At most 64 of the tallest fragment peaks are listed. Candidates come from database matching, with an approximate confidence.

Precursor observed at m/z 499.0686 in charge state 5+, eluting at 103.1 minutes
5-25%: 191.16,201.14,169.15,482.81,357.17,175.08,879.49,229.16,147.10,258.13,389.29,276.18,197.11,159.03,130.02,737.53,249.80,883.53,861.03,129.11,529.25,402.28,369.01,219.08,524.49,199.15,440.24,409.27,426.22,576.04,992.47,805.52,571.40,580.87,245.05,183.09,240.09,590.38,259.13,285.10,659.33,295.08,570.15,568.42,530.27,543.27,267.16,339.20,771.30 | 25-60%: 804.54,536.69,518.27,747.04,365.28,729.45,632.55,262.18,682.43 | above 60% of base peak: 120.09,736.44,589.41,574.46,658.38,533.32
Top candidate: KEVWDILDEVIREHPVMLNR [high, 99%]
Mods: none
Calculated monoisotopic mass: 2490.3053 Da
Error: +0.5 ppm
Protein match: DNA-directed RNA polymerase subunit beta' (rpoC, A0A147I2Q2)
Location: 407-426
Residues whose order the peaks leave open: K1-E2, V10-H14, P15-V16, L18-N19
Peaks accounted for: imm W = 159.03 | y1 = 175.08 | b2 = 258.13 | y4²⁺ = 267.16 | b3-H2O = 339.20 | b3 = 357.17 | y6²⁺ = 365.28 | y3 = 402.28 | y4 = 533.32 | y13³⁺ = 536.69 | b4 = 543.27 | y14³⁺ = 574.46 | y5 or y10²⁺ = 632.55 | b5 = 658.38 | b5 13C = 659.33 | y11²⁺ = 682.43 | y6 = 729.45 | y12²⁺ = 747.04 | b6 = 771.30 | y13²⁺ = 804.54 | y14²⁺ = 861.03

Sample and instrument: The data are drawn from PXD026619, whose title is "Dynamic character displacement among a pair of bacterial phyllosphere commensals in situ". Species listed for the study: Rhizobium sp. Leaf68 and Sphingomonas sp. Leaf257. Digestion protease: trypsin. Recorded with HCD fragmentation (instrument: Orbitrap Fusion). Fragments were measured at unit resolution, so match them within 0.5 m/z.